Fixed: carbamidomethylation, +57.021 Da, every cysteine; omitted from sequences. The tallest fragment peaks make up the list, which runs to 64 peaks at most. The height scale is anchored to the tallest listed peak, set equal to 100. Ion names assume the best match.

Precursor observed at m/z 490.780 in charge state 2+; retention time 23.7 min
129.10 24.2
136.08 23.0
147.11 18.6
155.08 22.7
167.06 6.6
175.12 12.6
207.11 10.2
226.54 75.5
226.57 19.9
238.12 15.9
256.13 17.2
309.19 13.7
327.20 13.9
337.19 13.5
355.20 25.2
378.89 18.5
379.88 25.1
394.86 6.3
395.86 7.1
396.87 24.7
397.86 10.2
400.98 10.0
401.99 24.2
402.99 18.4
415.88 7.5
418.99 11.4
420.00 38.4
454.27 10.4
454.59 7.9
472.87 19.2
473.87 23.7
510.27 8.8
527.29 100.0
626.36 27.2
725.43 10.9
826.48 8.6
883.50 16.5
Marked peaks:
mz,ion
175.12,y1 +R
527.29,y5
626.36,y6 +V
725.43,y7 +V
826.48,y8 +T
883.50,y9 +G
155.08,b2 +PG
256.13,b3 +T
355.20,b4 +V
454.27,b5 +V
510.27,y5-NH3
238.12,b3-H2O
337.19,b4-H2O
327.20,a4
Ranking:
#1 PGTVVPSAPR: almost certain
Mods: none | Formula: C43H73N13O13 | Explained intensity: 41% | Backbone bonds with an ion: 6 of 9 | From protein: Fe2OG dioxygenase domain-containing protein (FOMPIDRAFT_90926, S8EJ17) | Observed mass: 979.545 Da

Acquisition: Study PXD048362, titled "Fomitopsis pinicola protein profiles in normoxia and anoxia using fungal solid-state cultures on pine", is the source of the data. Derived from Fomitopsis pinicola. Proteins were cut into peptides with trypsin. The measurements were made on Orbitrap Exploris 480.